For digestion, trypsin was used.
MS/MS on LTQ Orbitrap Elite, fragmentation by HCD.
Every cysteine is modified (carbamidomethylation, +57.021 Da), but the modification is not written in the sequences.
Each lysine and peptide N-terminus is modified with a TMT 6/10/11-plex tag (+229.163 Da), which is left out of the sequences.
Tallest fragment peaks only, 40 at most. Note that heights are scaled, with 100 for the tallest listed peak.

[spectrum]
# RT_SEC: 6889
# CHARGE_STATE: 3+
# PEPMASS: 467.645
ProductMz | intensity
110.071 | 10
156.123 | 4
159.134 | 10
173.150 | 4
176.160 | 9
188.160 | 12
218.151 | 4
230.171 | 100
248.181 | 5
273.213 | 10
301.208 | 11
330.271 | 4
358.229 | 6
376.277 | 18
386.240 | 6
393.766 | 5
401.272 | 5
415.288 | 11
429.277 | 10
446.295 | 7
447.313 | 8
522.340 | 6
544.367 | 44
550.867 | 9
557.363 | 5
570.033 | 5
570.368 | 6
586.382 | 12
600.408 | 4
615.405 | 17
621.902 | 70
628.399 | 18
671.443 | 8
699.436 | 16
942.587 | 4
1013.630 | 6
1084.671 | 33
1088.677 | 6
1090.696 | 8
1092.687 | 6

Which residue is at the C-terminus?
It is lysine (K).

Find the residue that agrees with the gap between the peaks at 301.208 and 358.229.
The gap comes to 57.021. The residue that fits is glycine (G), residue mass 57.021.

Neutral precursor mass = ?
A neutral mass of 1399.913 Da follows from (m/z − 1.00728) × 3.

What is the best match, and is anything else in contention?
AGAKAPAK (confidence 99%)

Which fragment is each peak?
mz,ion
230.171,tag ion
544.367,y3
376.277,y1
615.405,y4
301.208,b1
273.213,a1
550.867,y7²⁺
447.313,y2
358.229,b2
401.272,a3
393.766,b4²⁺
557.363,GAKA internal

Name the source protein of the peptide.
Large ribosomal subunit protein eL29 (Rpl29, P47915), residues 127 to 134 (shared; other genes: 1).

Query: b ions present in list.
b1, b2 and b4.